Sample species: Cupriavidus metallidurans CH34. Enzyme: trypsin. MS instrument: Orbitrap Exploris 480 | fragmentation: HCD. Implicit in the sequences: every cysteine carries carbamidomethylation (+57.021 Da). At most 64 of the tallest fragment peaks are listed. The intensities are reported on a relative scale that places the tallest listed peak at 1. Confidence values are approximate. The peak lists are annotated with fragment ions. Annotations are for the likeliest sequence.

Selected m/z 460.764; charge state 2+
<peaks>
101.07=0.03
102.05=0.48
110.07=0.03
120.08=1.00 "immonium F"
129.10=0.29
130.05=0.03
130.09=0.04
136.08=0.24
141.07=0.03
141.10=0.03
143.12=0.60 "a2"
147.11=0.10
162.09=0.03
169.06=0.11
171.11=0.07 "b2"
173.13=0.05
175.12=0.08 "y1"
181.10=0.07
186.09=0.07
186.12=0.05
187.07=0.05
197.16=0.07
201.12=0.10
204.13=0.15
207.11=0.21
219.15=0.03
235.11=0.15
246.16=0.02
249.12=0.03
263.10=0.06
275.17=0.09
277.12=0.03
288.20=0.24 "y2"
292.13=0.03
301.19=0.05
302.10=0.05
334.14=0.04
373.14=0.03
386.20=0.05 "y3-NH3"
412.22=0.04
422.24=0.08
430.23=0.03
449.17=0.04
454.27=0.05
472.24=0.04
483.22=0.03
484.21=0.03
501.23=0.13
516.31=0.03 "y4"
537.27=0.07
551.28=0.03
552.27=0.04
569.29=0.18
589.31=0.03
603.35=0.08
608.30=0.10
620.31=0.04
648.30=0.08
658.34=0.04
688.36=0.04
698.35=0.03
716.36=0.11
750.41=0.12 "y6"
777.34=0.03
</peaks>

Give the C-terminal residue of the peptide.
Arginine, written R.

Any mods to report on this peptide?
No.

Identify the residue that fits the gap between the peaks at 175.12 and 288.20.
The gap is 113.08, which matches leucine or isoleucine (L/I), residue mass 113.08.

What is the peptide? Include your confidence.
AVFSIDIR (95%)

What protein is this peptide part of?
N-carbamoyl-L-amino-acid amidohydrolase (Rmet_3443, Q1LHR1), residues 287 to 294.

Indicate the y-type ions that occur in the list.
y1, y2, y4 and y6.